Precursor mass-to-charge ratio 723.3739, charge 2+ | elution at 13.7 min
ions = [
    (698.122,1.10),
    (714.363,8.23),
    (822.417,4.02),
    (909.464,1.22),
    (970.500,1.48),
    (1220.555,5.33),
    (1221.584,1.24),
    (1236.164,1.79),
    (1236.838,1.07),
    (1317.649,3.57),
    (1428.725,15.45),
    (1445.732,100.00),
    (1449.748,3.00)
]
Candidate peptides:
1. KPNHFVGEYAQR (prob. 90%)
PTMs: none; Monoisotopic mass: 1444.7211 Da; Precursor error: +8.4 ppm; Matched intensity: 79%; Bonds covered: 3 of 11; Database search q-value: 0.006; Species: Flavobacterium johnsoniae; Observed mass: 1444.733 Da; Residues the ladder does not order: P2-F5, V6-E8, Y9-R12
Assigned peaks: 714.363 -> precursor-H2O 2+, 822.417 -> y7, 909.464 -> b8, 1317.649 -> y11, 1445.732 -> precursor

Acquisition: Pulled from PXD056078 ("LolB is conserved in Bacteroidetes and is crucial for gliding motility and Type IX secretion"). The sample was prepared from Flavobacterium johnsoniae. The protease here was trypsin. Source instrument: timsTOF Pro.